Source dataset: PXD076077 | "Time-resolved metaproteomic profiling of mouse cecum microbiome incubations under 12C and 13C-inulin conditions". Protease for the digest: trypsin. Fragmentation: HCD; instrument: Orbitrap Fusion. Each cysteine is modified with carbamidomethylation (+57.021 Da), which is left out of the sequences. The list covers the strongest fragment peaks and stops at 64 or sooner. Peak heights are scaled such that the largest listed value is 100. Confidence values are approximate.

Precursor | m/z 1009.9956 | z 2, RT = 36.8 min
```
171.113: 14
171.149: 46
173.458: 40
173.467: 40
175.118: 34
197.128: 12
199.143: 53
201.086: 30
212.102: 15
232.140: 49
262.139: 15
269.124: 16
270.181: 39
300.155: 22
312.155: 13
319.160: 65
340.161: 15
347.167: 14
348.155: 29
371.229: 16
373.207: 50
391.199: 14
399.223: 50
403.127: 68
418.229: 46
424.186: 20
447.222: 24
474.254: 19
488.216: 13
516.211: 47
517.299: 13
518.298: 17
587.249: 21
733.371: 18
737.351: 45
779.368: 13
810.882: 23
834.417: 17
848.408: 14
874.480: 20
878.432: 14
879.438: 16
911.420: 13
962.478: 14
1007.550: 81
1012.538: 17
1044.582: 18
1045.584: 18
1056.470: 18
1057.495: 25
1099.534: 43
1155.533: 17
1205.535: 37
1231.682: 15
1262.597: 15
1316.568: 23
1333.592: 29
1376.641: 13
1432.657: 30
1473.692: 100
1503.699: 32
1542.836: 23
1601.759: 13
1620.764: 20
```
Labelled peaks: {"y13+": 1473.692, "y3+": 319.160, "b2+": 199.143, "b4+": 399.223, "y4+": 418.229, "a2+": 171.149, "y13++": 737.351, "y10+": 1099.534, "b3+": 270.181, "internal AEF": 348.155, "internal VAEF": 447.222, "y14++": 810.882, "internal VAE": 300.155, "y14+": 1620.764, "y7+": 733.371, "y8+": 834.417, "a4+": 371.229, "y11+": 1262.597, "y2+": 262.139, "y9+": 962.478, "b14+": 1601.759, "internal EFPN": 488.216, "y5+": 517.299, "y12+": 1376.641}
Best match: VVAEFPNYHQTSEVVGDK
Assignment confidence: high, 99%
Modifications: none | Chemical formula: C90H135N23O30 | Calculated mass: 2017.9745 Da | Mass error: +1.1 ppm | Explained intensity: 42% | Bonds covered: 14 of 17 | Precursor neutral mass: 2017.977 Da